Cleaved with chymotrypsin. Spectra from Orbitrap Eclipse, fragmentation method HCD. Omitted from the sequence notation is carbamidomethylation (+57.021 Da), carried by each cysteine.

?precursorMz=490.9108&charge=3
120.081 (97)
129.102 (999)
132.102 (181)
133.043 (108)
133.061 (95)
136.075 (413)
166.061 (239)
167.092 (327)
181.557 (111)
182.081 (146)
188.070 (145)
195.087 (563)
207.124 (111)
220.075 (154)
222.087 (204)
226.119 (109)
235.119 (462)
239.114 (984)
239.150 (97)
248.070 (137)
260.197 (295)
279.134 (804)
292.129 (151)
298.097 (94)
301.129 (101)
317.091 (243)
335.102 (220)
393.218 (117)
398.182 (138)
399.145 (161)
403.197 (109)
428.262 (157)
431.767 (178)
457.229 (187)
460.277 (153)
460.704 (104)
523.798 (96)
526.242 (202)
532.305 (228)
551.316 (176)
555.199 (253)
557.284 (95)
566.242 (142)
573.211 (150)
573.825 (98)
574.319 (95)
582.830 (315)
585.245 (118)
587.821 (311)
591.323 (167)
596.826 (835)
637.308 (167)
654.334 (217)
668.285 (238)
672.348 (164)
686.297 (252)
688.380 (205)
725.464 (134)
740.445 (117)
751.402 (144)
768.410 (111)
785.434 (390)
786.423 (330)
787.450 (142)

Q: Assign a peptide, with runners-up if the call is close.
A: THCSSLPHYQKL
Conf.: confident, 99%

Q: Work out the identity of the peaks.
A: 132.102 is y1, 133.043 is immonium C(cam), 136.075 is immonium Y, 239.114 is b2, 260.197 is y2, 317.091 is internal-CSS-H2O, 335.102 is internal-CSS, 393.218 is y6(2+), 398.182 is internal-PHY, 399.145 is b3, 457.229 is y11(3+), 460.704 is b8(2+), 526.242 is internal-PHYQ, 551.316 is y4, 555.199 is b5-H2O, 557.284 is internal-HYQK, 573.211 is b5, 654.334 is internal-PHYQK, 668.285 is b6-H2O, 686.297 is b6, 688.380 is y5, 768.410 is y6-NH3, 785.434 is y6